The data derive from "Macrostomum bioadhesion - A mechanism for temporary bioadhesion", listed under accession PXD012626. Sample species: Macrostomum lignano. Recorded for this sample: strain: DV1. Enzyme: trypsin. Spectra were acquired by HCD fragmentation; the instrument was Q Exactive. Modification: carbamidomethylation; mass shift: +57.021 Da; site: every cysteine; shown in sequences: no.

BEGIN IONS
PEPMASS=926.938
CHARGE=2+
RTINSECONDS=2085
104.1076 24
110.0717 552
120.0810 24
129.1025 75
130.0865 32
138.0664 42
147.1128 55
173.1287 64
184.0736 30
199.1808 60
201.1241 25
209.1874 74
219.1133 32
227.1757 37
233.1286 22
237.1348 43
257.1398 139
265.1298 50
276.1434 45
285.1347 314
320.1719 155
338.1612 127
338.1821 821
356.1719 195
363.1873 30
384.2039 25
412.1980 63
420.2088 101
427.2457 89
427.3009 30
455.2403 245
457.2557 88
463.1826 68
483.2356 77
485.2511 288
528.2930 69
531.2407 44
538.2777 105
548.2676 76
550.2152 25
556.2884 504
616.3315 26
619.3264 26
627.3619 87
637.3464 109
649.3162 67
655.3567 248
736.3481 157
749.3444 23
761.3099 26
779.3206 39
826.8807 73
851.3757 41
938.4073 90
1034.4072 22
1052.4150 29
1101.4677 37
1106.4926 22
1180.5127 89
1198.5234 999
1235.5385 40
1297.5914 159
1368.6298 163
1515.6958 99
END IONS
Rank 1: TVHFAVPYSDSTQGSEK 99%
Modifications: none
Molecular formula: C81H121N21O29
Calculated monoisotopic mass: 1851.8639 Da
Explained intensity: 87%
Measured neutral mass: 1851.861 Da
Residues whose order the peaks leave open: T1-V2, S15-E16
Fragment matches: 147.11 -> y1, 363.19 -> y3, 420.21 -> y4, 548.27 -> y5, 649.32 -> y6, 736.35 -> y7, 851.38 -> y8, 938.41 -> y9, 1101.47 -> y10, 1198.52 -> y11, 1297.59 -> y12, 1368.63 -> y13, 1515.70 -> y14, 826.88 -> y15 2+, 201.12 -> b2, 338.18 -> b3, 485.25 -> b4, 556.29 -> b5, 655.36 -> b6, 129.10 -> y1-H2O, 130.09 -> y1-NH3, 531.24 -> y5-NH3, 1180.51 -> y11-H2O, 749.34 -> y14-H2O 2+, 320.17 -> b3-H2O, 538.28 -> b5-H2O, 637.35 -> b6-H2O, 173.13 -> a2, 457.26 -> a4, 528.29 -> a5, 627.36 -> a6, 219.11 -> internal FA, 237.13 -> internal VH, 257.14 -> internal HF-CO, 285.13 -> internal HF, 356.17 -> internal HFA, 384.20 -> internal VHF, 455.24 -> internal VHFA, 463.18 -> internal PYSD, 550.22 -> internal PYSDS, 110.07 -> H immonium, 120.08 -> F immonium